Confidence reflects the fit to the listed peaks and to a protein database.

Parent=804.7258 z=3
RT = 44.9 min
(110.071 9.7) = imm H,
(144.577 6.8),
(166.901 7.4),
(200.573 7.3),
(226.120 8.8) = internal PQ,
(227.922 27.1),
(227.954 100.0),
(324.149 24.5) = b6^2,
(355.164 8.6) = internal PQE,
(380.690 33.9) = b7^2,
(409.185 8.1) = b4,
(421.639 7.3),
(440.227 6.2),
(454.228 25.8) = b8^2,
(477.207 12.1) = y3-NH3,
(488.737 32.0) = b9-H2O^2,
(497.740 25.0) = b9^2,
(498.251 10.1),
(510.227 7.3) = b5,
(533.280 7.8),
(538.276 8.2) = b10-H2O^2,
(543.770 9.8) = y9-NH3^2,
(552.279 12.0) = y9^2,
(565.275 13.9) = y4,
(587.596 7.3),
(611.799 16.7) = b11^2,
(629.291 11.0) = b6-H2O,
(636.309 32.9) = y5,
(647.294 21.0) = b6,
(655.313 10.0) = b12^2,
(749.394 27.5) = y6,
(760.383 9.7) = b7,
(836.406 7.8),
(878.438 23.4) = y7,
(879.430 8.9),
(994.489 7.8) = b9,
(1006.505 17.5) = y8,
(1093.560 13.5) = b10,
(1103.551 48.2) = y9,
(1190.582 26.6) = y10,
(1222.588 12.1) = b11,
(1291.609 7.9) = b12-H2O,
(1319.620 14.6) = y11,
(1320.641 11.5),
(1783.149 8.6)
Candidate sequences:
1. HGVDTHLFSVESPQELAAW[+31.9898]TR (85%)
Mods: dioxidation on W19; Chemical formula: C106H158N30O35; Explained intensity: 71%; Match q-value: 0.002

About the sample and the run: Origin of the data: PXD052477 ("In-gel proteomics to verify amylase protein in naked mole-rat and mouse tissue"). The study's record names Mus musculus and Heterocephalus glaber. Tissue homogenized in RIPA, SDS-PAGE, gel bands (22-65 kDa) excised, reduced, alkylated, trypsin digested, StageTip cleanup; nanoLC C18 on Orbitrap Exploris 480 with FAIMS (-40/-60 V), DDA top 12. Sample details: extract: in-gel tryptic digest. Protease: trypsin. The spectra come from Orbitrap Exploris 480, and fragmentation was by HCD.